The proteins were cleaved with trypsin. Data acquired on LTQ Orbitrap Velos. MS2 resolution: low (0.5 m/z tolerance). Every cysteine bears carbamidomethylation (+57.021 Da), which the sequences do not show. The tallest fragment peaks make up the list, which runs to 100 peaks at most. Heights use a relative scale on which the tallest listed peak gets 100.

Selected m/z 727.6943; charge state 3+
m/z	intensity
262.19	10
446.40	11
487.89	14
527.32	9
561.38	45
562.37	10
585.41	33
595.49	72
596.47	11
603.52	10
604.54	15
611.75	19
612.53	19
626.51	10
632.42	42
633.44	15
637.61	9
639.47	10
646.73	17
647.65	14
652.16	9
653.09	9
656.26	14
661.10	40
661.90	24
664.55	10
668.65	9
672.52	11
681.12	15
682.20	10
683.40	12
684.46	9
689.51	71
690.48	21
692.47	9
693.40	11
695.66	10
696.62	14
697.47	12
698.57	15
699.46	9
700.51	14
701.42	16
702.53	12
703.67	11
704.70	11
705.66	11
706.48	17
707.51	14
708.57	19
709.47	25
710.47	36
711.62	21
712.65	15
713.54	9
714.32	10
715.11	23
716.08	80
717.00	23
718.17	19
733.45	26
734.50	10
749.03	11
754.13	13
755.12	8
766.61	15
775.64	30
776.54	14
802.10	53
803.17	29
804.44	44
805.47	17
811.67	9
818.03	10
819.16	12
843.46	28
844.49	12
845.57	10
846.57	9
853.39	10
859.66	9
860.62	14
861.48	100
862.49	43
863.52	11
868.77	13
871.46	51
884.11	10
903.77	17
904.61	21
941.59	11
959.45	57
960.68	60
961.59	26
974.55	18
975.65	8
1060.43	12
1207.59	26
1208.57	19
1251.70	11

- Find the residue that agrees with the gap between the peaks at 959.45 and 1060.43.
  gap=100.98; residue=threonine (T); residue mass=101.05

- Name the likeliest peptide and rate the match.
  {"QGVLEEFGVTM(ox)IGATADAIDK": 0.99}

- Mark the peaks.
  262.19	y2
446.40	y4
487.89	y10 2+
527.32	b5
561.38	y5 or y11 2+
595.49	b11-H2O 2+
604.54	b11 2+
611.75	y12 2+
632.42	y6
633.44	y6 13C
656.26	b6
661.10	b12 2+
689.51	b13 2+
716.08	b14-H2O 2+
733.45	y7
734.50	y7 13C
775.64	b15 2+
802.10	b16-H2O 2+
804.44	y8
805.47	y8 13C
843.46	b8-NH3 or y9-H2O
861.48	y9
862.49	y9 13C
868.77	b17 2+
959.45	b9
960.68	b19 2+
974.55	y10
975.65	y10 13C
1060.43	b10
1207.59	b11
1208.57	b11 13C